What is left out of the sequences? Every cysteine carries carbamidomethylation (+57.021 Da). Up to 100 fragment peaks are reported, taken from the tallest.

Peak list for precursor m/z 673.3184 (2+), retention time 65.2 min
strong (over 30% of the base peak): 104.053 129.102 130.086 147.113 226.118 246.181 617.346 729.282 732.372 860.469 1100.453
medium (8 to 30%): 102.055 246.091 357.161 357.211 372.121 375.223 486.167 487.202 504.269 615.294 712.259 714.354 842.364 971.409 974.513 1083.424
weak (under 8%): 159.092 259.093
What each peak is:
mz,ion
102.06,immonium E
104.05,immonium M
129.10,y1-H2O
130.09,y1-NH3
147.11,y1
246.09,internal MN
246.18,y2
259.09,internal EE
357.21,y3-H2O
372.12,b3
375.22,y3
486.17,b4
487.20,internal DLEE
504.27,y4
617.35,y5
712.26,b6-NH3
714.35,y6-H2O
729.28,b6
732.37,y6
842.36,b7
860.47,y7
971.41,b8
974.51,y8
1083.42,b9-NH3
1100.45,b9
ID: [Gln->pyro-Glu]-QEMNKDLEEVK (prob. 99%)
Theoretical neutral mass: 1344.6231 Da
Mass error: -0.7 ppm
Share of listed intensity explained: 93%
Cleavages seen: 8 of 10
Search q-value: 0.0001
Neutral mass: 1344.622 Da
Order not shown by the fragments: Q1-M3

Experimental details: Cleavage enzyme: trypsin. The mass spectrometer was Q Exactive Plus.